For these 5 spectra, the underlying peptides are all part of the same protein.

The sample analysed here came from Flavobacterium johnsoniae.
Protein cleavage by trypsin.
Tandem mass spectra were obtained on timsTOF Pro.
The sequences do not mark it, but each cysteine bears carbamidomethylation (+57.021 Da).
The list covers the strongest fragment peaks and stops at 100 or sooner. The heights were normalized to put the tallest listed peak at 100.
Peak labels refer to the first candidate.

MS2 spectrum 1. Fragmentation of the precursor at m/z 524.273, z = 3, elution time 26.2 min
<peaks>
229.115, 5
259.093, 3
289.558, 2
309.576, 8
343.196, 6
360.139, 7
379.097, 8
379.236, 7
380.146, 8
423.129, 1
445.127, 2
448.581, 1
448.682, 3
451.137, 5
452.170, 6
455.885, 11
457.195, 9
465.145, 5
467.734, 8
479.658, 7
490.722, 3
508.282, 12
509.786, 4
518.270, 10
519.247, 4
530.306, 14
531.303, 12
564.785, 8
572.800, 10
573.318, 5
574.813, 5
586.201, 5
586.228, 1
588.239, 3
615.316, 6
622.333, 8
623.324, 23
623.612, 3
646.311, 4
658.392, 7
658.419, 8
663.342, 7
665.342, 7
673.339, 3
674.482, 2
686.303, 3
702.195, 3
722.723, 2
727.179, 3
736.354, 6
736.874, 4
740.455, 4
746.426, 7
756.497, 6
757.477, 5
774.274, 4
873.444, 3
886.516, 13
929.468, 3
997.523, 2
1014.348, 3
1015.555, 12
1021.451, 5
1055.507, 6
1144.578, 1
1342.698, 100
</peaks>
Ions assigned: {"b2": 229.115, "int. EE": 259.093, "int. TEE": 360.139, "y6²⁺": 379.236, "int. EPTE": 457.195, "y8²⁺": 508.282, "p-H2O³⁺": 518.270, "y4": 530.306, "y9²⁺": 572.800, "y10²⁺": 623.324, "y5": 658.392, "y11-NH3²⁺": 663.342, "y6-NH3": 740.455, "y6": 757.477, "y7": 886.516, "y8-H2O": 997.523, "y8": 1015.555, "y9": 1144.578, "y11": 1342.698}
Putative peptide: VEPTEEEVKNQIR, almost certain, 99%

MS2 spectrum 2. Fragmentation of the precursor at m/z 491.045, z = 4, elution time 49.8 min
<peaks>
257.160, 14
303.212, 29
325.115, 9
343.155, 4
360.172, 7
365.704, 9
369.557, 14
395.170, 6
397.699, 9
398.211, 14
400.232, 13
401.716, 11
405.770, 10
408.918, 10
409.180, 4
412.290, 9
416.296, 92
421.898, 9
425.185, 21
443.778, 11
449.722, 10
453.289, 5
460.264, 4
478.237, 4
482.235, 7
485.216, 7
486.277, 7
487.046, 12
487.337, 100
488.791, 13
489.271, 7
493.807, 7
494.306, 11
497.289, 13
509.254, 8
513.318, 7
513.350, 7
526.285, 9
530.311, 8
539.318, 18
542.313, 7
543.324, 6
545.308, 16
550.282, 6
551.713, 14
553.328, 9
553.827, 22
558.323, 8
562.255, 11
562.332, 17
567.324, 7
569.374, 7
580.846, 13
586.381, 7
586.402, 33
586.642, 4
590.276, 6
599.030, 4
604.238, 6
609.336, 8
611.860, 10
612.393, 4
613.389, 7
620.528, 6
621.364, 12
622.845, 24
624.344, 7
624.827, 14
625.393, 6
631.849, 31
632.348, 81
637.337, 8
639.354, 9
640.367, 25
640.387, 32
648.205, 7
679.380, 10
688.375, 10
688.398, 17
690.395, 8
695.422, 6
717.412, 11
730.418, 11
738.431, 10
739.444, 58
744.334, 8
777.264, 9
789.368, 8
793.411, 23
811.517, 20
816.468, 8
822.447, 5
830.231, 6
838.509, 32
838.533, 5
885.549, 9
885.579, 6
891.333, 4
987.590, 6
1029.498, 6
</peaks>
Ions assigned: {"y2": 303.212, "y7-H2O²⁺": 405.770, "int. VALK": 412.290, "y3": 416.296, "y4": 487.337, "y9²⁺": 493.807, "b10-NH3²⁺": 530.311, "y10-H2O²⁺": 553.328, "y10-NH3²⁺": 553.827, "b11-H2O²⁺": 558.323, "y10²⁺": 562.332, "b11²⁺": 567.324, "y5-NH3": 569.374, "y5": 586.402, "y11²⁺": 611.860, "y17³⁺": 621.364, "b12-H2O²⁺": 622.845, "b12²⁺": 631.849, "b6": 640.387, "b13-H2O²⁺": 679.380, "b13²⁺": 688.398, "b7": 739.444, "y7-NH3": 811.517, "b8": 838.509, "y8": 885.549}
Putative peptide: VIRDGVVVHTGELVALKR, almost certain, 99%

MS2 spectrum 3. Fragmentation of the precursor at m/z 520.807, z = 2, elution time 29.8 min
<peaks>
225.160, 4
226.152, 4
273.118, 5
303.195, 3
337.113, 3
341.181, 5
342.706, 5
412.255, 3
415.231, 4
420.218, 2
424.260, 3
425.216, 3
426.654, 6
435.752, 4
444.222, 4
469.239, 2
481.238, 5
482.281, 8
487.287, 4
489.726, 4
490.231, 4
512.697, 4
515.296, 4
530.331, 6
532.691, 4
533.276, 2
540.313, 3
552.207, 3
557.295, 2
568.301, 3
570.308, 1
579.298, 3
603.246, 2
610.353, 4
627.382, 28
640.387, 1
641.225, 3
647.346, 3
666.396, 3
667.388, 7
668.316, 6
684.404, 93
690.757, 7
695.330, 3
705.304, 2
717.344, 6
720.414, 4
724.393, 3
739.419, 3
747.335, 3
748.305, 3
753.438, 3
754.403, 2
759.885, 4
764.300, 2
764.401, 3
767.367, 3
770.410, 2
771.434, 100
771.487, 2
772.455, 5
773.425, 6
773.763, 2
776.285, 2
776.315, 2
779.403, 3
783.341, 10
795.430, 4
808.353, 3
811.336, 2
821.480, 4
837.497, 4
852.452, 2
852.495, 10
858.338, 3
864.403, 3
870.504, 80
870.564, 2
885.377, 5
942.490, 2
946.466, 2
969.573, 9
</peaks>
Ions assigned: {"int. VSGP": 341.181, "y7²⁺": 342.706, "y9²⁺": 435.752, "y5": 530.331, "b7": 610.353, "y6": 627.382, "y7": 684.404, "y8-NH3": 754.403, "y8": 771.434, "y9-H2O": 852.495, "y9": 870.504, "y10": 969.573}
Putative peptide: AVVSGPVQVGK, almost certain, 99%

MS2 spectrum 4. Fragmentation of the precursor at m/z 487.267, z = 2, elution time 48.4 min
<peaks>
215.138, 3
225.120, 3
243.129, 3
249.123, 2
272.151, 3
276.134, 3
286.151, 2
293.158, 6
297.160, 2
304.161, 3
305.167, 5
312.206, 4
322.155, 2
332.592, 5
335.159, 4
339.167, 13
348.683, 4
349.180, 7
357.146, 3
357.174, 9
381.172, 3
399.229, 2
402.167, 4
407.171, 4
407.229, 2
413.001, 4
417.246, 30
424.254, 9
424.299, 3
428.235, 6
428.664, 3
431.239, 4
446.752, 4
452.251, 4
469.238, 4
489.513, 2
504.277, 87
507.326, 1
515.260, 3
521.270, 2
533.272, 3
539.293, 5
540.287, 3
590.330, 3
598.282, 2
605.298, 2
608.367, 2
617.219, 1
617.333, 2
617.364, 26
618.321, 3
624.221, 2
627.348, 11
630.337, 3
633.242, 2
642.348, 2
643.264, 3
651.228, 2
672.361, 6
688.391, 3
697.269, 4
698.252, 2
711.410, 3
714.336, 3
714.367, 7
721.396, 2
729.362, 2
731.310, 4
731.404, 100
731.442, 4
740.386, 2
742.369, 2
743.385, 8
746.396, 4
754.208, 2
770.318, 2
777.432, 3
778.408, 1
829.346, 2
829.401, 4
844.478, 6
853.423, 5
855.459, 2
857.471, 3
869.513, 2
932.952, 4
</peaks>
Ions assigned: {"a2": 215.138, "b2-H2O": 225.120, "y2-H2O": 286.151, "y2": 304.161, "b3-H2O": 339.167, "b3": 357.174, "y3-H2O": 399.229, "y3": 417.246, "b4-H2O": 452.251, "y4": 504.277, "y5": 617.364, "y6-NH3": 714.367, "y6": 731.404, "y7": 844.478}
Putative peptide: ELNISLER, almost certain, 99%

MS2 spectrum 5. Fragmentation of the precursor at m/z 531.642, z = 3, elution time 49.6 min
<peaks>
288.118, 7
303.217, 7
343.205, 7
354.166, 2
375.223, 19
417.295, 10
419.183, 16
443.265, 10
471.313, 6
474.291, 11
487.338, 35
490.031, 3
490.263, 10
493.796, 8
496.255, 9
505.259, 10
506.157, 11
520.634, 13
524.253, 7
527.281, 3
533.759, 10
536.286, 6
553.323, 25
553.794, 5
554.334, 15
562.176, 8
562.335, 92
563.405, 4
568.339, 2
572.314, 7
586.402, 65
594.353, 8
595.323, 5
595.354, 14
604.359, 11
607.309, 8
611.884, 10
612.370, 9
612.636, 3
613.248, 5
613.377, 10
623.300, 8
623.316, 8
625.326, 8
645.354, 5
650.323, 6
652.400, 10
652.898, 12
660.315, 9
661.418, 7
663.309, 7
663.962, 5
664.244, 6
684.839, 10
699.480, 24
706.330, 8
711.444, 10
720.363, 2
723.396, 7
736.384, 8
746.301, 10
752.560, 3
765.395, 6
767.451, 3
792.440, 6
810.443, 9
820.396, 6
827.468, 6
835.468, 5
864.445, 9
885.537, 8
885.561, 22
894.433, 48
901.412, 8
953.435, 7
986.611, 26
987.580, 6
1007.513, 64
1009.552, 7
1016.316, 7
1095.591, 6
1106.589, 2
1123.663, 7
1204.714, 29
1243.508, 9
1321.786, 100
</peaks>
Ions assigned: {"int. TGE": 288.118, "y2": 303.217, "y13³⁺": 474.291, "y4": 487.338, "y9²⁺": 493.796, "y10-H2O²⁺": 553.323, "b11²⁺": 553.794, "y10²⁺": 562.335, "y5": 586.402, "b6": 607.309, "y12-H2O²⁺": 652.400, "y12-NH3²⁺": 652.898, "y6": 699.480, "b8": 765.395, "y8": 885.561, "b9": 894.433, "y9": 986.611, "b10": 1007.513, "b11": 1106.589, "y10": 1123.663, "y11-H2O": 1204.714, "y12": 1321.786}
Putative peptide: DGVVVHTGELVALKR, almost certain, 99%

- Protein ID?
  Translation initiation factor IF-2 (infB, A5FJF9).

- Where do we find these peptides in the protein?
  ELNISLER (15-22), AVVSGPVQVGK (107-117), VEPTEEEVKNQIR (320-332), VIRDGVVVHTGELVALKR (896-913), DGVVVHTGELVALKR (899-913).

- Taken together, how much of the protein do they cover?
  The peptides include 50 of the 956 residues of the protein (5%).